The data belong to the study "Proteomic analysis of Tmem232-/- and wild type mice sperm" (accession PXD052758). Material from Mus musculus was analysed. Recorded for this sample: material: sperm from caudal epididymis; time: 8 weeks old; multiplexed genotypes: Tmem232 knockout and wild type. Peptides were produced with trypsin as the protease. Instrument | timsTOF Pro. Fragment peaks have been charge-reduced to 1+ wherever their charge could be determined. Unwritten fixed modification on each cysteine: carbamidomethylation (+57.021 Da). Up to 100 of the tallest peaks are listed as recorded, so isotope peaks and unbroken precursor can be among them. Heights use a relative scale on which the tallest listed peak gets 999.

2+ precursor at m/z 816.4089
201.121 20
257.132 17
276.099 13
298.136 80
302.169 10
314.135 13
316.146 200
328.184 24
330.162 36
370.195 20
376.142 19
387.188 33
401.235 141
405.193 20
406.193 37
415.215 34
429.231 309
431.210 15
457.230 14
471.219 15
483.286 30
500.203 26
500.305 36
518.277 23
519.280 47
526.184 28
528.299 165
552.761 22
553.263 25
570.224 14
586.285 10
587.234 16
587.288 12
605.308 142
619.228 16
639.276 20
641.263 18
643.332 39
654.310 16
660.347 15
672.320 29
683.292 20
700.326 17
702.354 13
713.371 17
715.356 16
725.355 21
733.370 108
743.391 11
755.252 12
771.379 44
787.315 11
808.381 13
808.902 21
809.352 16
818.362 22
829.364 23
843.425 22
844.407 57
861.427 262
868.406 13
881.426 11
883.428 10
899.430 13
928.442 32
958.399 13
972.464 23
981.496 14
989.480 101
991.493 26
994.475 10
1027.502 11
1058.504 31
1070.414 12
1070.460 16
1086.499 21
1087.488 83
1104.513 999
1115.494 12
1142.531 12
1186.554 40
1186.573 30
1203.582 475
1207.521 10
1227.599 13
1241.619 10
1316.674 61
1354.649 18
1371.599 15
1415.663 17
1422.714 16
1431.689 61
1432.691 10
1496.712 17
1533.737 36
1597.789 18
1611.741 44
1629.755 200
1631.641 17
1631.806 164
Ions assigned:
405.19,y3 +EEK
518.28,y4 +L
605.31,y5 +S
733.37,y6 +Q
861.43,y7 +Q
431.21,y7^2
989.48,y8 +Q
1104.51,y9 +N(+0.98)
552.76,y9^2
1203.58,y10 +V
1316.67,y11 +L
1431.69,y12 +D
201.12,b2 +VT
316.15,b3 +D
429.23,b4 +L
528.30,b5 +V
643.33,b6 +N(+0.98)
771.38,b7 +Q
899.43,b8 +Q
1027.50,b9 +Q
1227.60,b11 +SL
387.19,y3-H2O
587.29,y5-H2O
715.36,y6-H2O
843.43,y7-H2O
844.41,y7-NH3
972.46,y8-NH3
1086.50,y9-H2O
1087.49,y9-NH3
1186.55,y10-NH3
298.14,b3-H2O
881.43,b8-H2O
401.24,a4
500.31,a5
743.39,a7
1631.81,parent
328.18,internal DLV
330.16,internal TDL
471.22,internal VN(+0.98)QQ
500.20,internal N(+0.98)QQQ
553.26,y9^2 M+1
1432.69,y12 M+1
Top hit: VTDLVN(+0.98)QQQSLEEK
Est. probability: 98%
Modifications: deamidation on N6; Molecular formula: C68H114N18O28; Calculated monoisotopic mass: 1630.8050 Da; Bonds covered: 10 of 13; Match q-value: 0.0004; Protein match: Outer dense fiber protein 2 (Odf2, A3KGV1); Location: 469-482; Organism: Mus musculus; Neutral mass: 1630.803 Da; Order not fixed by the main ion series: V1-T2, E12-K14